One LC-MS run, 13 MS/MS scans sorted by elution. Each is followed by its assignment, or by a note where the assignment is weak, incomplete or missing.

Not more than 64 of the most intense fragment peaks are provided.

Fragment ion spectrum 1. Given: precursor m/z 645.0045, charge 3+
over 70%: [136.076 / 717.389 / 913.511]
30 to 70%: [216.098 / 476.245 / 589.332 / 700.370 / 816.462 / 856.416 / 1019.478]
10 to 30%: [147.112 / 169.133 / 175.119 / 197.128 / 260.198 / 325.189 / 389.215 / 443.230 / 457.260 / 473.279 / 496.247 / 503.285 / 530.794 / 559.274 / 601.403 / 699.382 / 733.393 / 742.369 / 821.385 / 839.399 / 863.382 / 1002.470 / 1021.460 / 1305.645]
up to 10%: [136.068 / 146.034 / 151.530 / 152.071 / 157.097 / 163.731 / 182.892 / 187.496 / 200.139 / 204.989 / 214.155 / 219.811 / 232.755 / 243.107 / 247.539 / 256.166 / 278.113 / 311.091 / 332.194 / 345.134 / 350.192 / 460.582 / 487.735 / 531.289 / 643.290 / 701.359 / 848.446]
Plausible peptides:
1) VGVGDKADNYPVQLSGGQK at M+1	99%
Modifications: none | Formula: C83H134N24O29 | Bonds covered: 13 of 18 | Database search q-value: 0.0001 | Source protein: ABC transporter, ATP-binding protein (ANACAC_03045, B0MHT3)
Peak identities:
m/z 913.511: y9
m/z 717.389: y7
m/z 136.076: immonium Y
m/z 856.416: b9
m/z 476.245: y5
m/z 1019.478: b10
m/z 589.332: y6
m/z 816.462: y8
m/z 700.370: y7-17
m/z 457.260: y9(2+)
m/z 169.133: int PV-28
m/z 389.215: y4
m/z 325.189: int PVQ
m/z 197.128: int PV
m/z 839.399: b9-17
m/z 699.382: y7-18
m/z 147.112: y1
m/z 1002.470: b10-17
m/z 1305.645: y12
m/z 742.369: b8
m/z 350.192: y7-18(2+)
m/z 278.113: int NY
m/z 157.097: b2
m/z 332.194: y3
m/z 200.139: int KA
m/z 256.166: b3
m/z 243.107: int GGQ

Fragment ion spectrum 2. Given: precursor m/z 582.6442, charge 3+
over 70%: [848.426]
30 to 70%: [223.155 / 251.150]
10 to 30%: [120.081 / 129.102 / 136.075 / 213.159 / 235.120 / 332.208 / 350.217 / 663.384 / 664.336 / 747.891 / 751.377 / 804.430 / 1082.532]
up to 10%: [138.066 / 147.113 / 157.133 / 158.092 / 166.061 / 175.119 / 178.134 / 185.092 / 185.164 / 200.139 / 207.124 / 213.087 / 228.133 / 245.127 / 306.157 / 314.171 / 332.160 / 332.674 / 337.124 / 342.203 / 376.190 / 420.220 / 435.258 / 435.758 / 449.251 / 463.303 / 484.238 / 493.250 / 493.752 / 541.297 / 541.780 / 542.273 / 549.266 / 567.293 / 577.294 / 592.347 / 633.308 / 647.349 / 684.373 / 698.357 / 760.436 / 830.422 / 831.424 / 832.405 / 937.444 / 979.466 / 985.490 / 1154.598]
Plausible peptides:
1) HLVLEAPHPSPFSASR at M+1	99%
Modifications: none | Formula: C79H121N23O22 | Bonds covered: 13 of 15 | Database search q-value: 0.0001 | Source protein: Uracil-DNA glycosylase (ung, B0MIJ6)
Peak identities:
m/z 848.426: y8
m/z 251.150: b2
m/z 223.155: a2
m/z 663.384: b6
m/z 664.336: y6
m/z 747.891: y14(2+)
m/z 1082.532: y10
m/z 751.377: y7
m/z 235.120: int PH
m/z 120.081: immonium F
m/z 350.217: b3
m/z 804.430: y15(2+)
m/z 213.159: int LV
m/z 332.208: b3-18
m/z 207.124: int PH-28
m/z 185.164: int LV-28
m/z 541.780: y10(2+)
m/z 760.436: b7
m/z 698.357: y13(2+)
m/z 592.347: b5
m/z 175.119: y1
m/z 567.293: y5
m/z 420.220: y4
m/z 449.251: b8(2+)
m/z 332.674: y6(2+)
m/z 985.490: y9
m/z 831.424: y8-18 iso1
m/z 830.422: y8-18
m/z 314.171: int LEA
m/z 493.752: y9(2+) iso1
m/z 577.294: y11(2+)
m/z 158.092: y1-17
m/z 185.092: int PS
m/z 463.303: b4
m/z 245.127: y2-17
m/z 493.250: y9(2+)
m/z 484.238: y9-18(2+)
m/z 376.190: y7(2+)
m/z 633.308: y12-17(2+)
m/z 342.203: int VLE
m/z 332.160: int SPF
m/z 541.297: b10(2+)
m/z 306.157: int APH

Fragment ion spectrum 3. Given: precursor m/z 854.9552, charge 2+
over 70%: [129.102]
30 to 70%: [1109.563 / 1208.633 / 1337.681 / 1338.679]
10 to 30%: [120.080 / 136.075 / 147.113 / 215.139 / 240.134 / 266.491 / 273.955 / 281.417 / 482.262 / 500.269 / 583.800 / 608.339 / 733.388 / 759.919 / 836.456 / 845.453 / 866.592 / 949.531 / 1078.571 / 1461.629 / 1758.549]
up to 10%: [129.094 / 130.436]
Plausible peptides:
1) ELKEVC[Carbamidomethyl]LLDQAYVK at M+1	99%
Modifications: carbamidomethylation on C6 | Formula: C76H126N18O24S | Bonds covered: 8 of 13 | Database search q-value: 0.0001 | Source protein: Elongation factor Ts (tsf, B0MDL8)
Peak identities:
m/z 129.102: y1-18
m/z 1208.633: y10
m/z 1109.563: y9
m/z 1338.679: y11 iso1
m/z 1337.681: y11
m/z 136.075: immonium Y
m/z 845.453: prec-18(2+)
m/z 482.262: b4-18
m/z 147.113: y1
m/z 215.139: a2
m/z 500.269: b4
m/z 733.388: y12(2+)
m/z 836.456: y7
m/z 608.339: y5
m/z 949.531: y8

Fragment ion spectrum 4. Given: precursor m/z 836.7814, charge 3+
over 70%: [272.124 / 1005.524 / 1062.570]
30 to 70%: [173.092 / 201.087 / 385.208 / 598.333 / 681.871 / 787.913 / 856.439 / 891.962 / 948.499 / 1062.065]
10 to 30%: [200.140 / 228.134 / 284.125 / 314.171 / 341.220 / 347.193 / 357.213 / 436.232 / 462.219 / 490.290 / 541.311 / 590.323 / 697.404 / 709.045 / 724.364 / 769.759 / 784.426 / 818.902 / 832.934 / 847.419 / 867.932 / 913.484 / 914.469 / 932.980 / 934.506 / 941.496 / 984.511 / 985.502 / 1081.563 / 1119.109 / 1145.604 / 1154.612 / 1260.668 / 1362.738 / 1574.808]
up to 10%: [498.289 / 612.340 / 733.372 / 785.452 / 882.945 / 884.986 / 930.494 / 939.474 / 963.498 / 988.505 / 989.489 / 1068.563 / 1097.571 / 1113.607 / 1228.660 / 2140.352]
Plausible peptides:
1) AEALINIAHPDFRDQLIKDAEK at M+1	99%
Modifications: none | Formula: C111H179N31O35 | Bonds covered: 12 of 21 | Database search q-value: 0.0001 | Source protein: Butyryl-CoA:acetate CoA-transferase (ANACAC_01149, B0MC58)
Peak identities:
m/z 272.124: b3
m/z 1005.524: y17(2+)
m/z 1062.570: y18(2+) iso1
m/z 681.871: y11(2+)
m/z 201.087: b2
m/z 787.913: y13(2+)
m/z 385.208: b4
m/z 891.962: y15(2+)
m/z 1062.065: y18(2+)
m/z 856.439: y14(2+)
m/z 173.092: a2
m/z 948.499: y16(2+)
m/z 1574.808: y13
m/z 228.134: int IN
m/z 357.213: a4
m/z 347.193: y3
m/z 1362.738: y11
m/z 1145.604: b11
m/z 341.220: int LIN
m/z 462.219: y4
m/z 436.232: int NIAH
m/z 769.759: y20(3+)
m/z 590.323: y5
m/z 314.171: int EAL
m/z 200.140: int IN-28
m/z 498.289: b5
m/z 612.340: b6
m/z 882.945: y15-18(2+)

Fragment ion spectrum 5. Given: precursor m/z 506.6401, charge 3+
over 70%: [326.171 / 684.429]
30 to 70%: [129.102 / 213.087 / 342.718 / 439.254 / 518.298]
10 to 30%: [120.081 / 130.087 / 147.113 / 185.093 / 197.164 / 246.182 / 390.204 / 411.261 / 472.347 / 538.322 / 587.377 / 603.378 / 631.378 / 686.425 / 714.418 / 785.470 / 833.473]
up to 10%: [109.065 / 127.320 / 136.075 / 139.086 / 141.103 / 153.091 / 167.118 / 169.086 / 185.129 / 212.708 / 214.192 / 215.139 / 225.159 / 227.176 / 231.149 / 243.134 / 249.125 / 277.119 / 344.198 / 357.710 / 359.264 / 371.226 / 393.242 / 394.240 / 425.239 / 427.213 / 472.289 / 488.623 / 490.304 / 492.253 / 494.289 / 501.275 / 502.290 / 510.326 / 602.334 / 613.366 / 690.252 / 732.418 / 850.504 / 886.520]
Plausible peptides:
1) KIEFLTTPDLIVK at M+1	99%
Modifications: none | Formula: C72H121N15O20 | Bonds covered: 10 of 12 | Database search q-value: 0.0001 | Source protein: Lipid kinase, YegS/Rv2252/BmrU family (ANACAC_03444, B0MIJ0)
Peak identities:
m/z 684.429: y6
m/z 326.171: int PDL
m/z 129.102: y1-18
m/z 342.718: y6(2+)
m/z 518.298: b4
m/z 213.087: int PD
m/z 439.254: int PDLI
m/z 147.113: y1
m/z 714.418: b6-18
m/z 587.377: y5
m/z 246.182: y2
m/z 120.081: immonium F
m/z 631.378: b5
m/z 130.087: y1-17
m/z 472.347: y4
m/z 390.204: int IEF
m/z 538.322: int PDLIV
m/z 185.093: int PD-28
m/z 833.473: b7
m/z 785.470: y7
m/z 371.226: b3
m/z 359.264: y3
m/z 243.134: int IE
m/z 277.119: int EF
m/z 357.710: b6-18(2+)
m/z 490.304: a4
m/z 732.418: b6
m/z 215.139: int LT
m/z 886.520: y8
m/z 227.176: int LI
m/z 225.159: b2-17
m/z 393.242: y7(2+)
m/z 501.275: b4-17
m/z 613.366: b5-18
m/z 214.192: a2
m/z 249.125: int EF-28

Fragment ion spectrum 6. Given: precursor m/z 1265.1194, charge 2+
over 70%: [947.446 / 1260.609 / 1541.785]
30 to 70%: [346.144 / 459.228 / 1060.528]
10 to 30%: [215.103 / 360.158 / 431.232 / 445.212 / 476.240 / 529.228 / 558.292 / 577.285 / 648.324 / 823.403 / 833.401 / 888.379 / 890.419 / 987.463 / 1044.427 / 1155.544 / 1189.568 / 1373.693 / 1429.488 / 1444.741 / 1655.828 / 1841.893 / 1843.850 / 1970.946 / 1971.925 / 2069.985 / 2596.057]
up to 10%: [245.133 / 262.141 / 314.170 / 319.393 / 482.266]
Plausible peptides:
1) VDMIVEGENPAIAELGGGGAATDVDK at M+1	99%
Modifications: none | Formula: C106H174N28O41S | Bonds covered: 19 of 25 | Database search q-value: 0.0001 | Source protein: Butyryl-CoA:acetate CoA-transferase (ANACAC_01149, B0MC58)
Peak identities:
m/z 1541.785: y17
m/z 1260.609: y14
m/z 947.446: y11
m/z 346.144: b3
m/z 459.228: b4
m/z 1060.528: y12
m/z 1373.693: y15
m/z 1655.828: y18
m/z 1841.893: y20
m/z 1189.568: y13
m/z 558.292: b5
m/z 360.158: int DMI
m/z 648.324: y6
m/z 1970.946: y21
m/z 833.401: y9
m/z 1155.544: b11
m/z 1444.741: y16
m/z 577.285: y5
m/z 2069.985: y22
m/z 431.232: a4
m/z 476.240: y4
m/z 890.419: y10
m/z 215.103: b2
m/z 314.170: int IAE
m/z 482.266: int PAIAE
m/z 262.141: y2
m/z 245.133: int MI

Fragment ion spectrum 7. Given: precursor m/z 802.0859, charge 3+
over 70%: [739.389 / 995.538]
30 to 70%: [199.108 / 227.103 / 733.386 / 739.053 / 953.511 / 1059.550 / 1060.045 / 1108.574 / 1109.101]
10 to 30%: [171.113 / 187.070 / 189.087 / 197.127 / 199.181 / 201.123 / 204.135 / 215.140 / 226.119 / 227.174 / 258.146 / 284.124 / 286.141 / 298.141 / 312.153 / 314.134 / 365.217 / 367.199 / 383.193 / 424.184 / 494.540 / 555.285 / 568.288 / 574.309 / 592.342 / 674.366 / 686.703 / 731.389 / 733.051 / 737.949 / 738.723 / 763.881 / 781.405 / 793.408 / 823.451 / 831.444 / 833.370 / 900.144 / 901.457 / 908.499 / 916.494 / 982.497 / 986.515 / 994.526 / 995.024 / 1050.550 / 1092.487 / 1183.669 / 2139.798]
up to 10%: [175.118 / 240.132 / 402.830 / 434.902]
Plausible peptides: unidentified

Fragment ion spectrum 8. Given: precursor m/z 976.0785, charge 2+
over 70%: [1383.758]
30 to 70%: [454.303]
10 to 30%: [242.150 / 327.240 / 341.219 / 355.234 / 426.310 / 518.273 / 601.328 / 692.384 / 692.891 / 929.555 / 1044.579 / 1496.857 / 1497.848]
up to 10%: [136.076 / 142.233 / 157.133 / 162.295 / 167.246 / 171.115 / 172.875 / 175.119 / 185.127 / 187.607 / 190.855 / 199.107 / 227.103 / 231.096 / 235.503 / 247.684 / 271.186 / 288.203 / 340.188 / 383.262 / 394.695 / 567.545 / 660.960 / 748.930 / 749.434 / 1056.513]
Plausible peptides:
1) AIGLVIPELN[Deamidated]GKLIGSAQR at M+1	75%
Peak identities:
m/z 1383.758: y13
m/z 454.303: b5
m/z 929.555: y9
m/z 355.234: b4
m/z 1497.848: y14 iso1
m/z 1044.579: y10
m/z 242.150: b3
m/z 327.240: a4
m/z 1496.857: y14
m/z 692.891: y13(2+) iso1
m/z 692.384: y13(2+)
m/z 426.310: a5
m/z 518.273: y5
m/z 749.434: y14(2+) iso1
m/z 157.133: a2
m/z 748.930: y14(2+)
m/z 340.188: int IPE
m/z 227.103: int PE
m/z 175.119: y1
m/z 185.127: b2
m/z 199.107: int PE-28
m/z 171.115: int IG

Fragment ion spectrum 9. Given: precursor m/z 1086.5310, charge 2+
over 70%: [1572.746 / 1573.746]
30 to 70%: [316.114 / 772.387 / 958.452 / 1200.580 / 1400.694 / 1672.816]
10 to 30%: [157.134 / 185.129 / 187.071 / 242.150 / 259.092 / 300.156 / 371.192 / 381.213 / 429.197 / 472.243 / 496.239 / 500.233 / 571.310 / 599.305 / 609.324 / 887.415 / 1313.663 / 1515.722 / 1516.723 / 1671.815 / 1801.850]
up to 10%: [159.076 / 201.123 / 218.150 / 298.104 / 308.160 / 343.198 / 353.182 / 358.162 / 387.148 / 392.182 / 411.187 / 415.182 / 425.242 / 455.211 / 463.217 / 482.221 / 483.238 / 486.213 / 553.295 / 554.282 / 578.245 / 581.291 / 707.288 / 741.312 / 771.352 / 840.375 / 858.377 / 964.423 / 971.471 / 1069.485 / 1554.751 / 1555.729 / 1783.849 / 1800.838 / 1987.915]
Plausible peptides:
1) ALGEEVGDSLLEADYLDYAK at M+1	99%
Modifications: none | Formula: C96H147N21O36 | Bonds covered: 16 of 19 | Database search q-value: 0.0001 | Source protein: Phosphoglycerate kinase (pgk, B0MGD2)
Peak identities:
m/z 1573.746: y14 iso1
m/z 1572.746: y14
m/z 1200.580: y10
m/z 316.114: int GEE
m/z 958.452: y8
m/z 1672.816: y15 iso1
m/z 772.387: y6
m/z 1400.694: y12
m/z 1671.815: y15
m/z 187.071: int GE
m/z 500.233: b5
m/z 887.415: y7
m/z 496.239: y4
m/z 609.324: y5
m/z 381.213: y3
m/z 1313.663: y11
m/z 1516.723: y13 iso1
m/z 1515.722: y13
m/z 157.134: a2
m/z 371.192: b4
m/z 185.129: b2
m/z 242.150: b3
m/z 429.197: int LGEE
m/z 300.156: int LGE
m/z 599.305: b6
m/z 571.310: a6
m/z 259.092: int EE
m/z 472.243: a5
m/z 415.182: int GEEV
m/z 218.150: y2
m/z 482.221: b5-18
m/z 343.198: a4
m/z 771.352: b8
m/z 392.182: int DYL
m/z 1555.729: y14-17
m/z 353.182: b4-18
m/z 971.471: b10
m/z 358.162: int EEV
m/z 858.377: b9
m/z 840.375: b9-18
m/z 581.291: b6-18
m/z 159.076: int GE-28
m/z 201.123: y2-17
m/z 1069.485: y9-18
m/z 463.217: int ADYL
m/z 298.104: int GEE-18

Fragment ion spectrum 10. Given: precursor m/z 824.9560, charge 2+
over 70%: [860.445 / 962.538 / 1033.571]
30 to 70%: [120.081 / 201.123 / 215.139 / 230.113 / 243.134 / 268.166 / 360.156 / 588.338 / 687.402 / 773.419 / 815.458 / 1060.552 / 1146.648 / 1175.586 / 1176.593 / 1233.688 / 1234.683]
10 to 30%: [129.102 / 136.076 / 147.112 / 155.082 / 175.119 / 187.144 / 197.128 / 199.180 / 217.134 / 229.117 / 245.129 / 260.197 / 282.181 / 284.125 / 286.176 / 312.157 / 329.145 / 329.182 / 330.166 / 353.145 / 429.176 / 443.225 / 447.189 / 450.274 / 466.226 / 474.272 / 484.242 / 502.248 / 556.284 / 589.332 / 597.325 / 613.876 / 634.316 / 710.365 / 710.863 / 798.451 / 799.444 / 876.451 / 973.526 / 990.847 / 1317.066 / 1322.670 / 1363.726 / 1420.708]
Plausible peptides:
1) ATLESIAFQVNDVLK at M+1	99%
Modifications: none | Formula: C74H122N18O24 | Bonds covered: 10 of 14 | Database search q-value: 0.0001 | Source protein: Glycerol kinase (glpK, B0MEE8)
Peak identities:
m/z 1033.571: y9
m/z 962.538: y8
m/z 268.166: b3-18
m/z 1234.683: y11 iso1
m/z 1060.552: b10
m/z 687.402: y6
m/z 1233.688: y11
m/z 588.338: y5
m/z 120.081: immonium F
m/z 1146.648: y10
m/z 815.458: y7
m/z 129.102: y1-18
m/z 597.325: b6-18
m/z 260.197: y2
m/z 484.242: b5-18
m/z 312.157: int LES-18
m/z 329.145: int VND
m/z 502.248: b5
m/z 330.166: int LES
m/z 147.112: y1
m/z 798.451: y7-17
m/z 155.082: b2-18
m/z 286.176: b3

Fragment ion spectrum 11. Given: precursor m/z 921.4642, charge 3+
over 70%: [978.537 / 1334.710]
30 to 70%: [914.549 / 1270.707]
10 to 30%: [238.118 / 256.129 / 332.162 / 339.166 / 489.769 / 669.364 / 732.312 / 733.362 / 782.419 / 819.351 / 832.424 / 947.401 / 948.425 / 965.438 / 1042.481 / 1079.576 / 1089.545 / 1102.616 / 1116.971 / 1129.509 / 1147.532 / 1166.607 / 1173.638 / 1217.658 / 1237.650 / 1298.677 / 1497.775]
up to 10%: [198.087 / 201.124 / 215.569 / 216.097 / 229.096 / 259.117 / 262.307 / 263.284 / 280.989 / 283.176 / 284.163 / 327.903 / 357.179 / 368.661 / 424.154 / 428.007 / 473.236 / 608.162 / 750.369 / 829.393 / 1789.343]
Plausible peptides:
1) GASIGSDEFTLSVYPASTPVFM[Oxidation]ELVK at M+1	90%
Modifications: oxidation on M22 | Formula: C125H193N27O41S | Bonds covered: 10 of 25 | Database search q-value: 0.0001 | Source protein: Aconitase domain protein (ANACAC_01202, B0MCB1)
Peak identities:
m/z 978.537: y8
m/z 1334.710: y12
m/z 1270.707: y12-64
m/z 1166.607: y10
m/z 238.118: int PAS-18
m/z 782.419: y6
m/z 1147.532: b12-18
m/z 1237.650: y11
m/z 1079.576: y9
m/z 256.129: int PAS
m/z 489.769: y8(2+)
m/z 1102.616: y10-64
m/z 965.438: b10
m/z 1497.775: y13
m/z 733.362: int PVFM[Oxidation]EL
m/z 947.401: b10-18
m/z 332.162: int YPA
m/z 424.154: int FM[Oxidation]E
m/z 473.236: b6
m/z 201.124: int SI
m/z 216.097: b3
m/z 357.179: int PAST
m/z 198.087: b3-18

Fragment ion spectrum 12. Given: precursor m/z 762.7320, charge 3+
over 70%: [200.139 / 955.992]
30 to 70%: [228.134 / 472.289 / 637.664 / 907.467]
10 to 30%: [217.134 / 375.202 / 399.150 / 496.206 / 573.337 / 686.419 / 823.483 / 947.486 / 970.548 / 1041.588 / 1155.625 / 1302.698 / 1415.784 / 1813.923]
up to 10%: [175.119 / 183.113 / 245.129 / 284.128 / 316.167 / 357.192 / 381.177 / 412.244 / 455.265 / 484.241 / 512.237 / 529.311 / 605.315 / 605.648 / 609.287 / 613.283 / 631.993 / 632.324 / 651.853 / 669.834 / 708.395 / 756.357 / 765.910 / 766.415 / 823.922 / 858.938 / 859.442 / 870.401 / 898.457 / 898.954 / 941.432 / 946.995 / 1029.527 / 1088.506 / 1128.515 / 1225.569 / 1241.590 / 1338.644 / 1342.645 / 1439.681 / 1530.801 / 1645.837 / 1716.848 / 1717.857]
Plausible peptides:
1) NIFPPADDIFNAFHLTPLSR at M+1	99%
Modifications: none | Formula: C107H157N27O29 | Bonds covered: 15 of 19 | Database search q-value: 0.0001 | Source protein: Uracil-DNA glycosylase (ung, B0MIJ6)
Peak identities:
m/z 200.139: a2
m/z 228.134: b2
m/z 637.664: y17(3+)
m/z 472.289: y4
m/z 686.419: y6
m/z 823.483: y7
m/z 573.337: y5
m/z 1302.698: y11
m/z 375.202: b3
m/z 970.548: y8
m/z 1155.625: y10
m/z 217.134: int FP-28
m/z 496.206: int PPADD
m/z 1041.588: y9
m/z 947.486: y17-17(2+)
m/z 399.150: int PADD
m/z 1415.784: y12
m/z 859.442: y15(2+) iso1
m/z 381.177: int PPAD
m/z 1029.527: y18(2+)
m/z 1530.801: y13
m/z 245.129: int FP
m/z 609.287: int PPADDI
m/z 412.244: y7(2+)
m/z 858.938: y15(2+)
m/z 708.395: y12(2+)
m/z 357.192: b3-18
m/z 946.995: y17-18(2+)
m/z 175.119: y1
m/z 651.853: y11(2+)
m/z 766.415: y13(2+) iso1
m/z 1645.837: y14
m/z 512.237: int PADDI
m/z 870.401: b8
m/z 765.910: y13(2+)
m/z 455.265: y4-17

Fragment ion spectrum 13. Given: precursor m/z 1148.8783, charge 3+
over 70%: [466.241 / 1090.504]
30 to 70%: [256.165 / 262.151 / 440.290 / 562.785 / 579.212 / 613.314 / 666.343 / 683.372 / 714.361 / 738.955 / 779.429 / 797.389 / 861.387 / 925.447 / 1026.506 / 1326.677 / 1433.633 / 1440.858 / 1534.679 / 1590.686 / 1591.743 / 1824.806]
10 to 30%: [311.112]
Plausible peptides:
1) AALLANEIAEEAEFFSFGTN[Deamidated]DLTQM[Oxidation]TFGFSR	45%
2) AALLANEIAEEAEFFSFGTNDLTQM[Oxidation]TFGFSR at M+1	45%
Source protein: Pyruvate, phosphate dikinase (ppdK, B0MAG9)
Peak identities (top candidate):
m/z 466.241: y4
m/z 1090.504: y9
m/z 256.165: b3
m/z 714.361: y6
m/z 262.151: y2
m/z 613.314: y5
m/z 683.372: b7
m/z 779.429: b8-17
m/z 440.290: b5
m/z 925.447: y8-64
m/z 861.387: y7
m/z 1026.506: y9-64
m/z 1534.679: y13
m/z 666.343: b7-17
m/z 1433.633: y12
m/z 797.389: y7-64

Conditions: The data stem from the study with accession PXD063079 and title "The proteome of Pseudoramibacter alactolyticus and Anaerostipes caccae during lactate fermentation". Organisms in this study: Anaerostipes caccae and Pseudoramibacter alactolyticus. Sample conditions: material: cells; time: mid-exponential phase. Digestion: trypsin. Spectra were recorded on Q Exactive using HCD fragmentation.